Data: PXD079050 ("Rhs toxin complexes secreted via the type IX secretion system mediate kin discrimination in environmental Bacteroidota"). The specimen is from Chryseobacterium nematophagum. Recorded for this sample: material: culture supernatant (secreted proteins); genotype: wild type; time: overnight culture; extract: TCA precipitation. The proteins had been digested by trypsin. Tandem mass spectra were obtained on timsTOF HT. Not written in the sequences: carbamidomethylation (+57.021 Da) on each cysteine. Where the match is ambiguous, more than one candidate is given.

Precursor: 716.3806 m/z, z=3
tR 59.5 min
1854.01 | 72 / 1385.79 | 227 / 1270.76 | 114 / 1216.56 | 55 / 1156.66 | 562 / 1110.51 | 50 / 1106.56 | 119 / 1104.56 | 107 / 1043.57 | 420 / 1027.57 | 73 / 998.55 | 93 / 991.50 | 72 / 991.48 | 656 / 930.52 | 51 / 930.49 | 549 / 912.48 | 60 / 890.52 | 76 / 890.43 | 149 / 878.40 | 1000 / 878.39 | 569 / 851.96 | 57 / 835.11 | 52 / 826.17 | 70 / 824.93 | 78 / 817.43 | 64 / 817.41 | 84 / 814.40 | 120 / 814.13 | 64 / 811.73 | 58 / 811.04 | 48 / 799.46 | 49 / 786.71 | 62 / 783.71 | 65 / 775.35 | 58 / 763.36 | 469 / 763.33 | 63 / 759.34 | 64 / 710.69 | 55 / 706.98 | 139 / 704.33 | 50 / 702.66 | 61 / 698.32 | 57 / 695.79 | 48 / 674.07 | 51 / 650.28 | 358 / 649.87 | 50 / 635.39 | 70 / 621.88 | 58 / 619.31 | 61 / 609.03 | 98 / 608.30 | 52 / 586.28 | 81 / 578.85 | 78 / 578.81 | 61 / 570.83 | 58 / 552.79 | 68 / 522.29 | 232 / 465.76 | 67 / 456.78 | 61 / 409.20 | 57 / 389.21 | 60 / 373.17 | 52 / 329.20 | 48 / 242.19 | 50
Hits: {"LKSEPFDLILLDIDM[Oxidation]PGSK": "90%"}
Modified residues: oxidation on M15
Calculated monoisotopic mass: 2146.1232 Da
Precursor error: -1.5 ppm
Matched intensity: 56%
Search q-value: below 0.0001
Precursor neutral mass: 2146.120 Da
Order not fixed by the main ion series: L1-K2, S3-D7, D14-K19
Assignments: y6 (650.28), y7 (763.36), y8 (878.40), y9 (991.48), y10 (1104.56), y10++ (552.79), b2 (242.19), b7 (817.41), b7++ (409.20), b8 (930.49), b8++ (465.76), b9 (1043.57), b9++ (522.29), b10 (1156.66), y6-CH4SO (586.28), y8-CH4SO (814.40), b8-H2O (912.48)